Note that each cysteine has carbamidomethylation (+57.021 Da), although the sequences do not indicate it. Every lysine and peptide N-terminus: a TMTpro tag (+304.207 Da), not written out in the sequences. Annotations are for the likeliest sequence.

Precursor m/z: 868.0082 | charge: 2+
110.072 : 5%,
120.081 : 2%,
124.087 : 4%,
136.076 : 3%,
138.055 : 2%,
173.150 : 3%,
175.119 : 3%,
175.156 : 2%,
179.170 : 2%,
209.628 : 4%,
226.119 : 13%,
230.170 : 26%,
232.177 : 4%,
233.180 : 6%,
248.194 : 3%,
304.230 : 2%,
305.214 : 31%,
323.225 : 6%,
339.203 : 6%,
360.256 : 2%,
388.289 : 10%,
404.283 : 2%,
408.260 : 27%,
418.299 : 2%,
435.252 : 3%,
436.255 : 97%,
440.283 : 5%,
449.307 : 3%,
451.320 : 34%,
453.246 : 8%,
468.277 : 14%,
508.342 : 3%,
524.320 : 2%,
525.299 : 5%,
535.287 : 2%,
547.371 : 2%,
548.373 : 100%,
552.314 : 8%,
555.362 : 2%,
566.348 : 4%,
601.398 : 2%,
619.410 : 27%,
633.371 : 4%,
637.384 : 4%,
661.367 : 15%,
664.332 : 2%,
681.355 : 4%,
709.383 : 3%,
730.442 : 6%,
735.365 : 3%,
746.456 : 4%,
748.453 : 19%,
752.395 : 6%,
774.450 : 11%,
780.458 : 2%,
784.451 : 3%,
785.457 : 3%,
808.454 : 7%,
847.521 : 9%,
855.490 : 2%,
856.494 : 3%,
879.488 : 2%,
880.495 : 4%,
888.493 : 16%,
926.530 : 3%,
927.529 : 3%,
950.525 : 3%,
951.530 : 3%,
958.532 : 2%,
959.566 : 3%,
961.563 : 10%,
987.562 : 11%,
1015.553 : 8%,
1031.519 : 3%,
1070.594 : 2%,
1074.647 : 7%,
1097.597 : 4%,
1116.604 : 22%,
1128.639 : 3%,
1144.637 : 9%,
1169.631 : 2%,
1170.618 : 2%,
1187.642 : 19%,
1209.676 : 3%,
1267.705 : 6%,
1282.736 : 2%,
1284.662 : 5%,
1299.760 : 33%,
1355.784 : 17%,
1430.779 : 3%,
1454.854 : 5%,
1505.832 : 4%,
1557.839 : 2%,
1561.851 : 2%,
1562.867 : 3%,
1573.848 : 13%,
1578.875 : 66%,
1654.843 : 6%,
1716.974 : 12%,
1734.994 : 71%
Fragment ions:
y1 +K	451.320
y2 +P	548.373
y3 +A	619.410
y4 +E	748.453
y5 +V	847.521
y6 +N	961.563
y7 +L	1074.647
y9 +PQ	1299.760
b1 +M	436.255
b3 +PQ	661.367
b4 +L	774.450
b5 +N	888.493
b6 +V	987.562
b7 +E	1116.604
b8 +A	1187.642
y3-H2O	601.398
y4-H2O	730.442
y9-NH3	1282.736
b8-H2O	1169.631
b8-NH3	1170.618
a1	408.260
a3	633.371
a4	746.456
a6	959.566
int. PQ	226.119
int. PQL	339.203
int. PQLN	453.246
int. PQLNV	552.314
int. PQLNVE	681.355
intact tag	305.214
Likeliest peptide: MPQLNVEAPK
Probability correct: 0.99
Lower-ranked matches: none close
Calculated monoisotopic mass: 1733.9995 Da; Source protein: LOW QUALITY PROTEIN: neuroblast differentiation-associated protein AHNAK-like (LOC103063636, A0A9F5N5L0); Position in protein: 1-10; Species: Python bivittatus; Observed mass: 1734.002 Da; Order not shown by the fragments: P2-Q3

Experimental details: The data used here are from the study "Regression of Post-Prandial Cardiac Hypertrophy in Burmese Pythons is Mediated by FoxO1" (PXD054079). Biological source: Python bivittatus. Recorded for this sample: material: heart ventricle tissue; mixed: pooled feeding timepoints (TMT multiplex). The digestion used trypsin. The instrument used was Q Exactive HF-X. The software merged each recognised isotope cluster into one peak at charge 1.